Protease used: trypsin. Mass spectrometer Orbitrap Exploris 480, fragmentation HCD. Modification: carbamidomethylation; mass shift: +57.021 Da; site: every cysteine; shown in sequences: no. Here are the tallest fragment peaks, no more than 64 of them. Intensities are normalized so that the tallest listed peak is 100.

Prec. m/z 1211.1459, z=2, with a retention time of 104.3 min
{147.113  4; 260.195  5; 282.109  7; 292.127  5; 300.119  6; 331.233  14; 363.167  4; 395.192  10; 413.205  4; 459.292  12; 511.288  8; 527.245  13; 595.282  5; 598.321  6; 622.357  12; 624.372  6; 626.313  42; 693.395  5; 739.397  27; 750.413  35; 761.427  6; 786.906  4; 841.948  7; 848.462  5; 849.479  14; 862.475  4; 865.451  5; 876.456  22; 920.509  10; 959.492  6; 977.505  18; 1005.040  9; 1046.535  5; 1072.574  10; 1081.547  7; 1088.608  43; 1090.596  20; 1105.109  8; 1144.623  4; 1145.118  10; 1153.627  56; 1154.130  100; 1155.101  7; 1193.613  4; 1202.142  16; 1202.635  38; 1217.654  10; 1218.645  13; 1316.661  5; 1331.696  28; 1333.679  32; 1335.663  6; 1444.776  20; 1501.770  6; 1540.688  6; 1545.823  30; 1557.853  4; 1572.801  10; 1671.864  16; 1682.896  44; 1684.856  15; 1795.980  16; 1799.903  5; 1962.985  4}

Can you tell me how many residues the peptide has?
The peptide has 23 residues.

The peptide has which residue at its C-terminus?
Lysine (K).

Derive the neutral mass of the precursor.
Mass (neutral) 2420.277 Da, computed as (m/z − 1.00728) × 2.

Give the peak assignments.
y1 +K 147.113, y2 +L 260.195, y3 +A 331.233, y4 +Q 459.292, y5 +Y 622.357, y6 +A 693.395, y7 +G 750.413, y8 +V 849.479, y9 +A 920.509, y11 +PA 1088.608, y12 +E 1217.654, y13 +N 1331.696, y14 +I 1444.776, y15 +T 1545.823, y16 +H 1682.896, y16(2+) 841.948, y17 +I 1795.980, y19(2+) +NV 1005.040, y21(2+) +SI 1105.109, y22(2+) +P 1153.627, b3 +DPS 300.119, b4 +I 413.205, b5 +N 527.245, b6 +V 626.313, b7 +I 739.397, b8 +H 876.456, b9 +T 977.505, b10 +I 1090.596, b12 +NE 1333.679, b14 +PA 1501.770, b15 +A 1572.801, b15(2+) 786.906, b16 +V 1671.864, b18 +GA 1799.903, b19 +Y 1962.985, b21(2+) +QA 1081.547, y22-H2O(2+) 1144.623, y22-NH3(2+) 1145.118, b3-H2O 282.109, b4-H2O 395.192, b9-H2O 959.492, b10-H2O 1072.574, b12-NH3 1316.661, a6 598.321, a8 848.462, precursor-H2O(2+) 1202.142, precursor-NH3(2+) 1202.635, internal YQ 292.127, internal AYQ 363.167, internal PSINV 511.288, internal PSINVI 624.372, y22(2+) isotope 1154.130

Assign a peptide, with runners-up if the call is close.
1. DPSINVIHTINEPAAVGAYQALK - 99%

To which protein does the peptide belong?
Solute-binding component of ABC transporter (RL0489, Q1MM20, Rhizobium johnstonii), residues 222 to 244; number of other genes with the same peptide: 9.

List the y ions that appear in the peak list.
y1, y2, y3, y4, y5, y6, y7, y8, y9, y11, y12, y13, y14, y15, y16, y17, y19, y21 and y22.